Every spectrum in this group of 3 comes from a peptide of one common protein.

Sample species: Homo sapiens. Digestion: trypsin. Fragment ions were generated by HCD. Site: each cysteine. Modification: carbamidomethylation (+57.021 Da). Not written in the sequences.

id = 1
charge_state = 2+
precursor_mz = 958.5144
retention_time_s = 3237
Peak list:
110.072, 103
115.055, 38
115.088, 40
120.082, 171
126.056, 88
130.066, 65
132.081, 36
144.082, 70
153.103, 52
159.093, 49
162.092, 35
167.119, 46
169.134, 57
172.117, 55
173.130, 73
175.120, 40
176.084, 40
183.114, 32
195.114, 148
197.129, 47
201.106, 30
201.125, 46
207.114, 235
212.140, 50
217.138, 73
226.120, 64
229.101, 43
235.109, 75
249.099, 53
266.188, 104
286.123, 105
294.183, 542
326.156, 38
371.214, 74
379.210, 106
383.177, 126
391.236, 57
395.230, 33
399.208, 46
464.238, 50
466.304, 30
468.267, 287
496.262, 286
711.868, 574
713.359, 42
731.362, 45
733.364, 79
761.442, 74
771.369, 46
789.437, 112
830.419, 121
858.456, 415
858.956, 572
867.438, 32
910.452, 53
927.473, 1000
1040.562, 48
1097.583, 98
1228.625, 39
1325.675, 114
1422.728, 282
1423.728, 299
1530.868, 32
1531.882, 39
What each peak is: 175.120 (y1), 379.210 (y3), 733.364 (y6), 830.419 (y7), 927.473 (y8), 1040.562 (y9), 1097.583 (y10), 1228.625 (y11), 1325.675 (y12), 1422.728 (y13), 711.868 (y13^2), 858.456 (y16^2), 201.125 (b2), 395.230 (b4), 910.452 (y8-NH3), 183.114 (b2-H2O), 173.130 (a2), 167.119 (internal PP-CO), 169.134 (internal PV-CO), 195.114 (internal PP), 197.129 (internal PV), 201.106 (internal PM-CO), 226.120 (internal PQ), 229.101 (internal PM), 286.123 (internal PMG), 294.183 (internal PPV), 326.156 (internal PPM), 383.177 (internal PPMG), 391.236 (internal PPVP), 399.208 (internal PMGL), 496.262 (internal PPMGL), 120.082 (F immonium), 858.956 (y16^2 M+1), 1423.728 (y13 M+1)
Peptide candidates:
  SLPPVPPMGLPPPQEFGR, high, 99%

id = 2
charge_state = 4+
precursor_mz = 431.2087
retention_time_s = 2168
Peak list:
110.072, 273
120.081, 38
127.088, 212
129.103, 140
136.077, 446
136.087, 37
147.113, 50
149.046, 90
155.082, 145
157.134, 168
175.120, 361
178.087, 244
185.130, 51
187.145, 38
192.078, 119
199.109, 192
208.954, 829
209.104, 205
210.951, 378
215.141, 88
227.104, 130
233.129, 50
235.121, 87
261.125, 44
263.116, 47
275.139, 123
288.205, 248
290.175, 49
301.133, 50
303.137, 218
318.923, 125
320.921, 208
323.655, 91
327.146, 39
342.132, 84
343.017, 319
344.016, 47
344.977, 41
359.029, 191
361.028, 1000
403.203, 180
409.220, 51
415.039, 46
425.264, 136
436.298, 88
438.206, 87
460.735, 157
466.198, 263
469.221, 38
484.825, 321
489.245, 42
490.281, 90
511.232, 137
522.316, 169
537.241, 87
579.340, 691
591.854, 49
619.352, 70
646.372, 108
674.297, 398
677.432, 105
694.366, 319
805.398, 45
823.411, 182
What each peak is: 175.120 (y1), 288.205 (y2), 425.264 (y3), 522.316 (y4), 579.340 (y5), 290.175 (y5^2), 694.366 (y6), 823.411 (y7), 275.139 (y7^3), 460.735 (y8^2), 489.245 (y9^2), 511.232 (b4), 674.297 (b5), 805.398 (y7-H2O), 403.203 (y7-H2O^2), 342.132 (internal PED), 110.072 (H immonium), 136.077 (Y immonium)
Peptide candidates:
  [+42.0106]-AHPYYAGPEDGPHLR, high, 99%

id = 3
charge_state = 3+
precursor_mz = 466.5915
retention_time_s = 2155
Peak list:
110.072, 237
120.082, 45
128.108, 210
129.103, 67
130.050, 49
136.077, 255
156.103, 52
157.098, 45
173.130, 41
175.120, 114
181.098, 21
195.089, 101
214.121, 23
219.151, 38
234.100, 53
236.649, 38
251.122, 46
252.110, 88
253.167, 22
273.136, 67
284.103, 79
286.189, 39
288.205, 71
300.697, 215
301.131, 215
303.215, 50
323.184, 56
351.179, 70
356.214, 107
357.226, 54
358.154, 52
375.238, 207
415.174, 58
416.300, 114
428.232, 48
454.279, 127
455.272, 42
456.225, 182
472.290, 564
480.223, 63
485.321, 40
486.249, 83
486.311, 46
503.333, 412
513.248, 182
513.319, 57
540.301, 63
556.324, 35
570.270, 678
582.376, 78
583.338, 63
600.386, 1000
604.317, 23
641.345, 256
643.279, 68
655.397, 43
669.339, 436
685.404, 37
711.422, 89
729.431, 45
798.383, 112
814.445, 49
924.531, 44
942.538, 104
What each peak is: 303.215 (y2), 416.300 (y3), 503.333 (y4), 600.386 (y5), 300.697 (y5^2), 729.431 (y6), 942.538 (y9), 540.301 (y10^2), 156.103 (b1), 456.225 (b3), 513.248 (b4), 570.270 (b5), 669.339 (b6), 798.383 (b7), 129.103 (y1-H2O), 286.189 (y2-NH3), 485.321 (y4-H2O), 486.311 (y4-NH3), 582.376 (y5-H2O), 711.422 (y6-H2O), 356.214 (y6-H2O^2), 924.531 (y9-H2O), 128.108 (a1), 428.232 (a3), 641.345 (a6), 157.098 (internal GV), 195.089 (internal HG), 214.121 (internal GGV), 252.110 (internal HGG), 273.136 (internal YH-CO), 301.131 (internal YH), 351.179 (internal HGGV), 357.226 (internal SLR), 358.154 (internal YHG), 415.174 (internal YHGG), 454.279 (internal PSLR), 110.072 (H immonium), 136.077 (Y immonium)
Peptide candidates:
  [+42.0106]-IYHGGVEPSLRK, high, 99%

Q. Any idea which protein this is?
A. TBC1 domain family member 25 (TBC1D25, Q3MII6).

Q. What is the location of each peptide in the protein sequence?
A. IYHGGVEPSLRK (224-235), AHPYYAGPEDGPHLR (298-312), SLPPVPPMGLPPPQEFGR (596-613).

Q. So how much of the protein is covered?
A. Together they cover 45 out of 688 residues (7%).